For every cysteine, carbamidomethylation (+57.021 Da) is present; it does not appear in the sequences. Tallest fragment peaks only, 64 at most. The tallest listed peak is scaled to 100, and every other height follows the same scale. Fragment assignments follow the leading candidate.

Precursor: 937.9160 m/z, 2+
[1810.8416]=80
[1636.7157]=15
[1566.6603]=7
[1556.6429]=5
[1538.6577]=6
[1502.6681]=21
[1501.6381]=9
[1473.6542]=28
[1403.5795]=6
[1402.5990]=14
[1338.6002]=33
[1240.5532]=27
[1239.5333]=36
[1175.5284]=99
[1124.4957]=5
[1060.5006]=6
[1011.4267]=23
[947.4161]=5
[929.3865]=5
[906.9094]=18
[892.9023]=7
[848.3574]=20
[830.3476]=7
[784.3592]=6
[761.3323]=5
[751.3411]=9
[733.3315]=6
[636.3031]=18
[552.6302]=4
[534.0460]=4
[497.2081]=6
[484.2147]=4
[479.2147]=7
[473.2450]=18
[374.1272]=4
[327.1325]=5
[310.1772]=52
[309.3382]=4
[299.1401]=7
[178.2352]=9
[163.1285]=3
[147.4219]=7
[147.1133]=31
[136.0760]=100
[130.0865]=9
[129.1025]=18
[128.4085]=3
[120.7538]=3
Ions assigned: 147.1133 -> y1 +K, 310.1772 -> y2 +Y, 473.2450 -> y3 +Y, 636.3031 -> y4 +Y, 751.3411 -> y5 +D, 761.3323 -> b6, 848.3574 -> b7 +S, 1011.4267 -> b8 +Y, 1124.4957 -> b9 +I, 1239.5333 -> b10 +D, 1402.5990 -> b11 +Y, 129.1025 -> y1-H2O, 130.0865 -> y1-NH3, 733.3315 -> y5-H2O, 484.2147 -> b4-CH4SO, 784.3592 -> b7-CH4SO, 830.3476 -> b7-H2O, 497.2081 -> b8-H2O 2+, 1338.6002 -> b11-CH4SO, 299.1401 -> YY-CO internal, 327.1325 -> YY internal, 479.2147 -> SYID internal, 136.0760 -> Y immonium
Leading candidate: M[+15.9949]RDENVSYIDYYYK [99%]
PTMs: oxidation on M1
Monoisotopic mass: 1873.8193 Da
Precursor mass error: -1.0 ppm
Intensity explained: 53%
Bond coverage: 8 of 13
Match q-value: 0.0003
Observed mass: 1873.817 Da
Order not fixed by the main ion series: M1-V6

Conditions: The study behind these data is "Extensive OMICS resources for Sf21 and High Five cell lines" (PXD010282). Species listed for the study: Spodoptera frugiperda and Trichoplusia ni. Conditions of this sample: strain: High Five; material: cells; extract: tryptic peptides, high pH reversed-phase prefractionated; method: MaxQuant Andromeda peak list, HCD FTMS. Enzyme used for proteolysis: trypsin. Processing: isotope clusters collapsed and converted to charge 1; other peaks left as measured.